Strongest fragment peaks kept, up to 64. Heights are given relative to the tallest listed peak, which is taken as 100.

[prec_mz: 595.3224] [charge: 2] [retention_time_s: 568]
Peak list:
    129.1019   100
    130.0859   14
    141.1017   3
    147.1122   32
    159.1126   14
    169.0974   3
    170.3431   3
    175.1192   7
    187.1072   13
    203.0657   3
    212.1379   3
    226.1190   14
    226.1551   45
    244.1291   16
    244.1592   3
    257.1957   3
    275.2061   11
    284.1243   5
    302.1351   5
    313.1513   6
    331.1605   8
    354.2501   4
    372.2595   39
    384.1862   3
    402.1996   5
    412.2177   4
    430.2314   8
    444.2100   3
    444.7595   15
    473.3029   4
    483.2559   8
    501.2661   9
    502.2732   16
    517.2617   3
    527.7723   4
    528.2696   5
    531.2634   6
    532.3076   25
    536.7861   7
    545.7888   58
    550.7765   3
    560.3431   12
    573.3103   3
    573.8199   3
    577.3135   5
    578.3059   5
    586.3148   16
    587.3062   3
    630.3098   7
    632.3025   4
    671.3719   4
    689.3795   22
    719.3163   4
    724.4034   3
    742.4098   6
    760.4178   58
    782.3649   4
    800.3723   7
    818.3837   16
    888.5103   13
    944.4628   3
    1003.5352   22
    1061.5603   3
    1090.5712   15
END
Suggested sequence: VSDKAESTPKK [99%]
Mods: none
Theoretical neutral mass: 1188.6350 Da
Bond coverage: 10 of 10
Annotation:
- 129.1019: y1-18
- 130.0859: y1-17
- 147.1122: y1
- 159.1126: a2
- 169.0974: b2-18
- 187.1072: b2
- 203.0657: int. SD
- 226.1551: int. PK
- 244.1291: int. DK
- 257.1957: y2-18
- 275.2061: y2
- 284.1243: b3-18
- 302.1351: b3
- 313.1513: int. SDK-18
- 331.1605: int. SDK
- 354.2501: y3-18
- 372.2595: y3
- 402.1996: int. SDKA
- 412.2177: b4-18
- 430.2314: b4
- 444.2100: int. DKAE
- 444.7595: y8(2+)
- 473.3029: y4
- 483.2559: b5-18
- 501.2661: b5
- 502.2732: y9(2+)
- 536.7861: y10-18(2+)
- 545.7888: y10(2+)
- 560.3431: y5
- 586.3148: parent-18(2+)
- 630.3098: b6
- 671.3719: y6-18
- 689.3795: y6
- 742.4098: y7-18
- 760.4178: y7
- 800.3723: b8-18
- 818.3837: b8
- 888.5103: y8
- 1003.5352: y9
- 1090.5712: y10

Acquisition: The protein sample was treated with trypsin for digestion. Instrument: Orbitrap Exploris 480; fragmentation: HCD.